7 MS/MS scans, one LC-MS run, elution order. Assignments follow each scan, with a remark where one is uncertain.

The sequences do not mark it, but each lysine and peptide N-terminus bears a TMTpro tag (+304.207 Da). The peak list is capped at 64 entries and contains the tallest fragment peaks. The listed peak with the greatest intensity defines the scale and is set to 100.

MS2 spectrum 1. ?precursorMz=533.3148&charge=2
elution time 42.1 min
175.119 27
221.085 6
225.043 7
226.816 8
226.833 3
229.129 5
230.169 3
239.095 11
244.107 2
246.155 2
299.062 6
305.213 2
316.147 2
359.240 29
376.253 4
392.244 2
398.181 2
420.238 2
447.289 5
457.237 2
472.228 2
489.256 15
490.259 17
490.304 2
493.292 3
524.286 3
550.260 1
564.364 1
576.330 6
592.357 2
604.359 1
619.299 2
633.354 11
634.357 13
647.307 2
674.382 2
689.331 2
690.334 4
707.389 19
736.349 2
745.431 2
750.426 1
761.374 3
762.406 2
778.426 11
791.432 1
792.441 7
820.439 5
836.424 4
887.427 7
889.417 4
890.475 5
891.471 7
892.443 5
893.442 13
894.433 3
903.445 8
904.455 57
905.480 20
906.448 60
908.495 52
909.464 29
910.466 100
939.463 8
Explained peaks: 175.119 y1 | 359.240 y3 | 674.382 y6 | 392.244 b1 | 493.292 b2 | 592.357 b3 | 707.389 b4 | 778.426 b5 | 457.237 y4-NH3 | 564.364 a3 | 750.426 a5 | 305.213 cleaved tag
Interpretation: STVDALR - 55%
Probable second peptide in the scan: AAEGWAR, charge 2, m/z 532.79; its peaks: 246.155 y2 | 447.289 b2 | 489.256 y4 | 576.330 b3 | 633.354 b4 | 689.331 y6

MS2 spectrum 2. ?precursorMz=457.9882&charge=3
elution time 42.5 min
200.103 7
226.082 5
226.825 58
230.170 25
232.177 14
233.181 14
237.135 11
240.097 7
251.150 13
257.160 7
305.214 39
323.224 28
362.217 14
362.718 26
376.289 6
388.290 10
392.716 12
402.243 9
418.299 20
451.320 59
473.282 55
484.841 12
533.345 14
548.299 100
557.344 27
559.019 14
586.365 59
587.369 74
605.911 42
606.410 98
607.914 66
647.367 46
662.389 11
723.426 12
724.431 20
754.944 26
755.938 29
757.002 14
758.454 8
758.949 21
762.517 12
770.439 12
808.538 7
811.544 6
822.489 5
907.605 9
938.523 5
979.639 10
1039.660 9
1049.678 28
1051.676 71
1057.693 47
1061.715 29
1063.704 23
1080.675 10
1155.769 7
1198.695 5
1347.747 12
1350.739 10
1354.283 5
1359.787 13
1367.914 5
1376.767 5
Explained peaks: no ion series assigned
Interpretation: no confident match

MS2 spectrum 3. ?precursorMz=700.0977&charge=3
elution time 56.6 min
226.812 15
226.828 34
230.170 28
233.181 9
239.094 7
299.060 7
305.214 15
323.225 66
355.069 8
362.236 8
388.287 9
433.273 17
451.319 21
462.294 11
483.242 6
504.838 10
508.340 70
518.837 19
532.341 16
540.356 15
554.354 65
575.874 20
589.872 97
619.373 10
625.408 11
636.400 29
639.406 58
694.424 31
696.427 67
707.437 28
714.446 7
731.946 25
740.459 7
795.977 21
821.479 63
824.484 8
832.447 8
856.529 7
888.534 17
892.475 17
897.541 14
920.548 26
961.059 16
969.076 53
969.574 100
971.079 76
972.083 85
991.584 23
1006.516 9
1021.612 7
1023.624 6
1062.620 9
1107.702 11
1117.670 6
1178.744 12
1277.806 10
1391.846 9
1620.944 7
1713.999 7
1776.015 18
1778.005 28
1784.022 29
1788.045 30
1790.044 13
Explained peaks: 451.319 y1 | 636.400 y3 | 707.437 y4 | 821.479 y5 | 1277.806 b6 | 639.406 b6^2 | 1391.846 b7 | 696.427 b7^2 | 731.946 b8^2 | 824.484 b10^2 | 619.373 y3-NH3 | 694.424 parent-NH3^3 | 305.214 cleaved tag
Interpretation: DLIAKQNAANK - 50%

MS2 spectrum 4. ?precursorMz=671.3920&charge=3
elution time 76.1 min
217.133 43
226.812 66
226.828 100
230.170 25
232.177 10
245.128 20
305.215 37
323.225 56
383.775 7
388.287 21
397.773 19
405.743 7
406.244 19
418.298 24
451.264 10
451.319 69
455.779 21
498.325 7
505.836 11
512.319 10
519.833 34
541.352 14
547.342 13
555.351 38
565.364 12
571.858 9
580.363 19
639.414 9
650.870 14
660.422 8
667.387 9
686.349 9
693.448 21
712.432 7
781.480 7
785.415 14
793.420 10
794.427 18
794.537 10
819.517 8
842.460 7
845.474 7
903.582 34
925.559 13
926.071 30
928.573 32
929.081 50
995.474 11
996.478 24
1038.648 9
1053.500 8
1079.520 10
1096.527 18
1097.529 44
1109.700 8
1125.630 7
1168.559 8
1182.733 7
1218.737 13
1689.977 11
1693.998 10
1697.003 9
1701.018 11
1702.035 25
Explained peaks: no ion series assigned
Interpretation: no peptide assigned

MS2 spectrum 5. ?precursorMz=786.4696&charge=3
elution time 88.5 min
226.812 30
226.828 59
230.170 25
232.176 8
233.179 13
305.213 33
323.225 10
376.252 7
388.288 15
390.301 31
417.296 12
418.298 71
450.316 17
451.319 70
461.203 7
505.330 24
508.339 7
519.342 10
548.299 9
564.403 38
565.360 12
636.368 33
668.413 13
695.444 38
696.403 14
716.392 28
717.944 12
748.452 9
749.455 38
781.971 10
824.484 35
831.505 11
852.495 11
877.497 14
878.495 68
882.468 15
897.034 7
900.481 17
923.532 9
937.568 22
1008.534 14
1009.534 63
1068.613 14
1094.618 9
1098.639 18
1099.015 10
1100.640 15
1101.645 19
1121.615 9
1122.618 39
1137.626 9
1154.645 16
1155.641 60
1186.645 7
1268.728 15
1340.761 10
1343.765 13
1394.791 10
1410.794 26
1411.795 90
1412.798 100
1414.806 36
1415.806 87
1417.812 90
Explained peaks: 451.319 y1 | 508.339 y2 | 565.360 y3 | 696.403 y4 | 852.495 y6 | 923.532 y7 | 376.252 b1 | 548.299 b3 | 668.413 b7^2 | 717.944 b8^2 | 781.971 b10^2 | 831.505 b11^2 | 897.034 b12^2 | 305.213 cleaved tag
Interpretation: AGDLLKEVAGVMGGK - 85%
Bonds covered: 10 of 14

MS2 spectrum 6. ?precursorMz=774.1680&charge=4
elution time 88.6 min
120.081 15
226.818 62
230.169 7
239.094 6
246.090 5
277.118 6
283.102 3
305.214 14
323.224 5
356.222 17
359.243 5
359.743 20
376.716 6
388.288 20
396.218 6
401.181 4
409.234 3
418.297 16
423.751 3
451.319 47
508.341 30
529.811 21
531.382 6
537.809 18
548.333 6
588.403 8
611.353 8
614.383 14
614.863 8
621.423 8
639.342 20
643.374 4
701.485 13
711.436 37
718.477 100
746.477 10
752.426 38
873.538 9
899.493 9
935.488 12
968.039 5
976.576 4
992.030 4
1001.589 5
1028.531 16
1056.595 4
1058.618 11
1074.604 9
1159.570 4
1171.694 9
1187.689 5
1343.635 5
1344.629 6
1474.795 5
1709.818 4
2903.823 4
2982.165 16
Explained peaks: 451.319 y1 | 614.383 y2 | 711.436 y3 | 356.222 y3^2 | 968.039 y11^2 | 639.342 b3 | 752.426 b4 | 899.493 b5 | 1028.531 b6 | 1159.570 b7 | 935.488 b10^2 | 992.030 b11^2 | 611.353 a3 | 401.181 int. TGQN | 120.081 immonium F | 305.214 cleaved tag
Interpretation: YGNLFEMYDKITGQNPYK - 99%
Bonds covered: 10 of 17

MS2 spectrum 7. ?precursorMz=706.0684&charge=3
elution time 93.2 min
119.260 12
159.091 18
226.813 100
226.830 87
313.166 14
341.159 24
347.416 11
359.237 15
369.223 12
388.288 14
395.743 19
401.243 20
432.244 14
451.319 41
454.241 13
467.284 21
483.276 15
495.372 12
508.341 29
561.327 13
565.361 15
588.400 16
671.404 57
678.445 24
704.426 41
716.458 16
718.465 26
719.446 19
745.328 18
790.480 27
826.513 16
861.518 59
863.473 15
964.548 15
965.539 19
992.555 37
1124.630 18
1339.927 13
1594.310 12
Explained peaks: 451.319 y1 | 508.341 y2 | 671.404 y3 | 1124.630 y7 | 588.400 b3 | 719.446 b4 | 790.480 b5 | 861.518 b6 | 992.555 b7 | 341.159 int. PGW | 454.241 int. PGWL | 159.091 immonium W
Interpretation: LGIMAAMPGWLYGK - 99%
Bonds covered: 8 of 13

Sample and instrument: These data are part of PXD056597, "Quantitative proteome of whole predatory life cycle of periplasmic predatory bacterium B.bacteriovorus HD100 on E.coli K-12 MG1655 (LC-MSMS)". Sample source (organism): Bdellovibrio bacteriovorus HD100. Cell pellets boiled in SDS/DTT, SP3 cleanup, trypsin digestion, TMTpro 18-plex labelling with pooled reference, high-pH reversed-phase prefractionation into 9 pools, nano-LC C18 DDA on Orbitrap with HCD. The sample: strain: HD100 and K-12 MG1655; material: cell pellet; genotype: wild type; medium: Ca/HEPES buffer. Digestion: trypsin. Tandem mass spectra were obtained on Orbitrap Fusion Lumos.